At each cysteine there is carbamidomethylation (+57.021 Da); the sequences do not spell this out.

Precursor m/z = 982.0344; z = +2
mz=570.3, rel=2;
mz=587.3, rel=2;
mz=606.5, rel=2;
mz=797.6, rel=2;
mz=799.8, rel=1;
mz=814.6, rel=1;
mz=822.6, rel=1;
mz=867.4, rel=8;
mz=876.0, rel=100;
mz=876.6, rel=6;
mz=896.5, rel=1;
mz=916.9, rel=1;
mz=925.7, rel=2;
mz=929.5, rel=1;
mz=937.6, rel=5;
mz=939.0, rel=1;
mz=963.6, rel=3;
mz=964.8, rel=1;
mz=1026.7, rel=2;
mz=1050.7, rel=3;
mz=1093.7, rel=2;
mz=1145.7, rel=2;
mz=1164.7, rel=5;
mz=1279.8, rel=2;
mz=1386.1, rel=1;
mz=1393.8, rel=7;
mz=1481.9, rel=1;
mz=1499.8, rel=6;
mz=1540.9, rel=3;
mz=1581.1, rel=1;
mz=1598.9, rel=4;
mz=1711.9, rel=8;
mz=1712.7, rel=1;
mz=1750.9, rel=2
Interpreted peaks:
y_5	606.5
y_7	822.6
y_8	937.6
y_9	1050.7
y_10	1164.7
y_11	1279.8
y_12	1393.8
y_13	1540.9
y_15^2	876.0
b_9	1026.7
b_14	1598.9
b_15	1711.9
Likeliest peptide: IVPLFNDNIDTDQIIPK[Label:13C(6)15N(2)] (firm)
Calculated monoisotopic mass: 1962.0553 Da; Mass error: -0.6 ppm; Intensity explained: 75%; Bonds covered: 11 of 16; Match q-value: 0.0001; Protein's organism: Staphylococcus aureus; Neutral mass: 1962.054 Da; Order taken from the database: I1-V2, P3-L4, T11-D12, Q13-I14, P16-K17

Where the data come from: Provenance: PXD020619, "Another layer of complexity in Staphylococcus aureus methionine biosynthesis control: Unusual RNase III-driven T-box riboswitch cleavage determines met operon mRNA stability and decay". Organism of origin: Staphylococcus aureus subsp. aureus str. Newman. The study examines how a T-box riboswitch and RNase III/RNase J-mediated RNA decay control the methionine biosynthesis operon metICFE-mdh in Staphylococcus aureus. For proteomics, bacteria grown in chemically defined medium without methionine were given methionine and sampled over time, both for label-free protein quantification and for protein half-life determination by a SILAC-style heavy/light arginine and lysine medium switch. Enzyme used for proteolysis: trypsin. The technique used to fragment the peptides was CID. Fragments were measured at unit resolution, so match them within 0.5 m/z.